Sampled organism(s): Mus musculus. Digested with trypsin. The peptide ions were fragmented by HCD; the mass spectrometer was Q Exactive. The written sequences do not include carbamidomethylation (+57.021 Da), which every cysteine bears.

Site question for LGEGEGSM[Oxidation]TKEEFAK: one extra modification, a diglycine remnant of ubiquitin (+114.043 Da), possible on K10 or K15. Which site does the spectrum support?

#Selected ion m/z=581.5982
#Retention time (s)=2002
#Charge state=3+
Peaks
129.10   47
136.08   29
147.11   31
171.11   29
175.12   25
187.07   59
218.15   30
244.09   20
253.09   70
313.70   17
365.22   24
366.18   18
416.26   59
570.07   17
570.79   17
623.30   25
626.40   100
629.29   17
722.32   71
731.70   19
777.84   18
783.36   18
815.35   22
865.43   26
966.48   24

Supporting ion data: y1 at 147.11, y2 at 218.15 and y5 at 623.30. Fit: K10, not K15. Result: site K10, LGEGEGSM[Oxidation]TK[GG]EEFAK.

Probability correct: 0.90
Ions assigned: {"y1": 147.11, "y2": 218.15, "y3": 365.22, "y5": 623.30, "y6": 865.43, "y7": 966.48, "y10^2": 629.29, "y12^2": 722.32, "y14^2": 815.35, "b2": 171.11, "y1-18": 129.10, "y13-18^2": 777.84, "y14-64^2": 783.36, "GEG internal": 244.09}